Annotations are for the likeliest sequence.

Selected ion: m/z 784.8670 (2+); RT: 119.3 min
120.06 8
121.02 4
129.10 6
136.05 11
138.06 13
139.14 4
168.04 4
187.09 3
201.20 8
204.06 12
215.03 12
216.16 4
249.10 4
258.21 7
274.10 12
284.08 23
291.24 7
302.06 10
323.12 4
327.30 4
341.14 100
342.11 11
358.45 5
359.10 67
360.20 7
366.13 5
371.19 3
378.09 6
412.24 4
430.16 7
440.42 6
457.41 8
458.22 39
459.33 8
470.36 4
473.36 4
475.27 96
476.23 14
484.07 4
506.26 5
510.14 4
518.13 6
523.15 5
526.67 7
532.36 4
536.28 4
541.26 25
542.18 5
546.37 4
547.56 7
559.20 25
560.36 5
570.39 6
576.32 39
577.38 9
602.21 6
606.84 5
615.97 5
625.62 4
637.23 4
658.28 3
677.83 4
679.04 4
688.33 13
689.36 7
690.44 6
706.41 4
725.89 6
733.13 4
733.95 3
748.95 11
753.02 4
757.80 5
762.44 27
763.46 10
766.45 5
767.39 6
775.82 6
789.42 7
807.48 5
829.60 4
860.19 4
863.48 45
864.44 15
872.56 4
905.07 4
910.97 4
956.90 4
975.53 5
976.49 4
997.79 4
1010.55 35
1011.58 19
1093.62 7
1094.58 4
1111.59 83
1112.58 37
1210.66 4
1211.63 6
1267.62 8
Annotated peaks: 120.06 (immonium F), 129.10 (y1-H2O), 204.06 (y2), 215.03 (b2), 274.10 (a3), 284.08 (b3-H2O), 291.24 (y3), 302.06 (b3), 341.14 (b4-H2O), 359.10 (b4), 430.16 (a5), 458.22 (b5), 459.33 (b5 isotope), 475.27 (y5), 476.23 (y5 isotope), 541.26 (b6-H2O), 542.18 (b6-H2O isotope), 559.20 (b6), 560.36 (b6 isotope), 576.32 (y6), 577.38 (y6 isotope), 677.83 (y13^2), 688.33 (b7-H2O), 689.36 (b7-H2O isotope), 706.41 (b7), 762.44 (y7), 763.46 (y7 isotope), 789.42 (b8-H2O), 807.48 (b8), 863.48 (y8), 864.44 (y8 isotope), 975.53 (b9-H2O), 976.49 (b9-H2O isotope), 1010.55 (y9), 1011.58 (y9 isotope), 1093.62 (y10-H2O), 1111.59 (y10), 1112.58 (y10 isotope), 1210.66 (y11), 1267.62 (y12)
Proposed sequence: [Formyl]-DASGVTFTWTPSSGK - 85%
Chemical formula: C69H101N17O25 | Precursor error: +2.5 ppm | Cleavages seen: 11 of 14 | Source protein: Immunoglobulin heavy constant alpha 1 (IGHA1, P01876) | Residues: 154-168 | Taxon: Homo sapiens | Precursor neutral mass: 1567.719 Da | Order not shown by the fragments: D1-A2, P11-S12, G14-K15

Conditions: Organism: Homo sapiens. enzyme=trypsin. Data were collected with HCD fragmentation on Orbitrap Fusion. MS2 resolution: low (0.5 m/z tolerance).